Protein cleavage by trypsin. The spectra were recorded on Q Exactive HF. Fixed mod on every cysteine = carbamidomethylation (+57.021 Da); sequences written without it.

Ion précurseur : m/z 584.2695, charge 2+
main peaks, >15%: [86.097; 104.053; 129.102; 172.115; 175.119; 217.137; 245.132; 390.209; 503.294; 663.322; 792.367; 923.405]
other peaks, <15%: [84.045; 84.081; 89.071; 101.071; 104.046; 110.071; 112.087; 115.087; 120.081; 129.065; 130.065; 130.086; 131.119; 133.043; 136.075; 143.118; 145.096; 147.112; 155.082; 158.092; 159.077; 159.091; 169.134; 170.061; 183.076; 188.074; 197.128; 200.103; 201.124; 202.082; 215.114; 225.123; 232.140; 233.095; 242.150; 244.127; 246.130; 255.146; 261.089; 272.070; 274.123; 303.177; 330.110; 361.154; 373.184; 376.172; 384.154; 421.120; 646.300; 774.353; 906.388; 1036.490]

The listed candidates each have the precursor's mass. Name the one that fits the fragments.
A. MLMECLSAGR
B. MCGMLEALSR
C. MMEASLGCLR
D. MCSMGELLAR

Choice A, MLMECLSAGR.

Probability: 99%
Matched peaks:
imm(E-H2O) 84.045
imm(L/I) 86.097
int(AG-CO) 101.071
imm(M) 104.053
imm(R-NH3) 112.087
int(AG) 129.065
imm(C(cam)) 133.043
y(1)-NH3+ 158.092
int(SA) 159.077
y(1)+ 175.119
int(LS) 201.124
y(2)-NH3+ 215.114
a(2)+ 217.137
y(2)+ 232.140
int(ME-CO) 233.095
b(2)+ 245.132
int(ME) 261.089
int(CL) 274.123
y(3)+ 303.177
int(CLS) 361.154
y(4)-NH3+ 373.184
b(3)+ 376.172
y(4)+ 390.209
int(MEC) 421.120
y(5)+ 503.294
y(6)-NH3+ 646.300
y(6)+ 663.322
y(7)-H2O+ 774.353
y(7)+ 792.367
y(8)+ 923.405
y(9)+ 1036.490